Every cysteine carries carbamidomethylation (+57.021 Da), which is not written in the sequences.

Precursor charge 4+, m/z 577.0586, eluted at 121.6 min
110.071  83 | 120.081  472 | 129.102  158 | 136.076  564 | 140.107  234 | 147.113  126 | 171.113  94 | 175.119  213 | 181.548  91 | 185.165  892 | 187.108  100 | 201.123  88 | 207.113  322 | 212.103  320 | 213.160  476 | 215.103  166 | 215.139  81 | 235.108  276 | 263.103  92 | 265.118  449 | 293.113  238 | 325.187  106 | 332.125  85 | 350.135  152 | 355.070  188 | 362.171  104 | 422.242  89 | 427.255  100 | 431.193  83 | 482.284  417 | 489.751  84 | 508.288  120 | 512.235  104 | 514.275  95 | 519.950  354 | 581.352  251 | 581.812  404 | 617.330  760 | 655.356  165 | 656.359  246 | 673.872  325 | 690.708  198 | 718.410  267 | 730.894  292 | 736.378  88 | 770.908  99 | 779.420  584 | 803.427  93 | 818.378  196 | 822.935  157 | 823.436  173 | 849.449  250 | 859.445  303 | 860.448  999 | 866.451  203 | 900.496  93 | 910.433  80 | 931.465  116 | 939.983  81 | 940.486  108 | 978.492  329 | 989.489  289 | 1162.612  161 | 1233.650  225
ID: VIVDFSSPNIAK[+56.0262]EMHVGHLR - 90%
Mods: propionylation on K12
Molecular formula: C103H165N29O29S
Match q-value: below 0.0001
Protein: Arginine--tRNA ligase, cytoplasmic (RARS1, P54136)
Precursor neutral mass: 2304.205 Da
Stretches of unproven order: V1-I2, V3-D4, G17-L19
Annotation:
110.071: imm. H
120.081: imm. F
175.119: y1
185.165: a2
187.108: int VD-CO
207.113: int FS-CO
212.103: int PN
213.160: b2
215.103: int VD
235.108: int FS
263.103: int DF
325.187: int PNI
332.125: int DFS-H2O
350.135: int DFS
362.171: int VDF
427.255: b4
482.284: y4
489.751: y8^2
519.950: y13^3
581.352: y5
581.812: y9^2
617.330: y10^2
655.356: b12-H2O^2
673.872: y11^2
718.410: y6
730.894: y12^2
770.908: y13-NH3^2
779.420: y13^2
822.935: y14^2
823.436: y14^2 iso1
849.449: y7
866.451: y15^2
931.465: y16-NH3^2
939.983: y16^2
940.486: y16^2 iso1
978.492: y8
1162.612: y9
1233.650: y10

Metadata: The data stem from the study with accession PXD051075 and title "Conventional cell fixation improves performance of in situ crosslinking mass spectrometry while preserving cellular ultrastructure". The study's record names Escherichia coli and Homo sapiens. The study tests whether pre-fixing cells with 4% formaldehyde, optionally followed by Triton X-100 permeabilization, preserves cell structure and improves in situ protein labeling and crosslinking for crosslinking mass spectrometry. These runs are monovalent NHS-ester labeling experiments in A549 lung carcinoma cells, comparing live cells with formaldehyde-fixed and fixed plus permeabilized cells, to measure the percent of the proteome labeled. The sample: strain: A549; material: cells; treatment: no fixation; dose: 1 mM labeling reagent; time: 30 min labeling; medium: Ham's F-12K with 10% FBS. Digested with trypsin. The fragmentation method was HCD, and the measurements were made on Orbitrap Eclipse.